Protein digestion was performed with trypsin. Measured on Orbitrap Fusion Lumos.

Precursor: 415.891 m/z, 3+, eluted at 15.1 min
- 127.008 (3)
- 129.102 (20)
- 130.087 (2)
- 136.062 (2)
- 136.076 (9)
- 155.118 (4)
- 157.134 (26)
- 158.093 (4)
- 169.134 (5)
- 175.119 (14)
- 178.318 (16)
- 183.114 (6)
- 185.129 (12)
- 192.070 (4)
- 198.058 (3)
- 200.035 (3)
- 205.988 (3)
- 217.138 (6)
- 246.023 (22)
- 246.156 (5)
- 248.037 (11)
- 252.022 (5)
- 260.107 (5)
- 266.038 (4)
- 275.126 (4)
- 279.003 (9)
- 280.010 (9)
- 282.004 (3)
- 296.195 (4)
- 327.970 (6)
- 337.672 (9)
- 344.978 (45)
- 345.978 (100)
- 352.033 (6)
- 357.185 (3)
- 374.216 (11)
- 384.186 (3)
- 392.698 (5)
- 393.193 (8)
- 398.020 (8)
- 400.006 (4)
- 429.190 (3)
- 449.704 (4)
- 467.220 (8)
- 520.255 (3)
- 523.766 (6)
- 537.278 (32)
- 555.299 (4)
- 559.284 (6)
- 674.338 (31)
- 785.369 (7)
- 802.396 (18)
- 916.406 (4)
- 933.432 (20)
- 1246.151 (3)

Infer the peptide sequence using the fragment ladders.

The precursor at m/z 415.891, charge 3+, has a neutral mass of 1244.651 Da.

For the y series, read from the C-terminus and start from water plus a proton (19.018):
y1 175.119: +156.101 = R
y2 246.156: +71.037 = A
y3 374.216: +128.060 = Q
y4 537.278: +163.062 = Y
y5 674.338: +137.060 = H
y6 802.396: +128.058 = Q
y7 933.432: +131.036 = M
Remainder from the last y ion to MH+: 312.23 = a gap of unknown composition

Result: [312.23]MQHYQAR, incomplete where a mass is shown.

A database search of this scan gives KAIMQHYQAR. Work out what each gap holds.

312.23 = KAI (calculated 312.216)
Total: 1244.645 Da calculated, 1244.651 Da from the precursor.

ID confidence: near certain, 99%
Annotation: 537.278: y_4, 674.338: y_5, 933.432: y_7, 802.396: y_6, 175.119: y_1, 374.216: y_3, 337.672: y_5 2+, 136.076: immonium Y, 467.220: y_7 2+, 785.369: y_6-NH3, 559.284: y_9 2+, 523.766: y_8 2+, 183.114: b_2-NH3, 246.156: y_2, 158.093: y_1-NH3, 555.299: b_5-NH3, 916.406: y_7-NH3, 296.195: b_3-NH3, 357.185: y_3-NH3, 520.255: y_4-NH3, 429.190: int QHY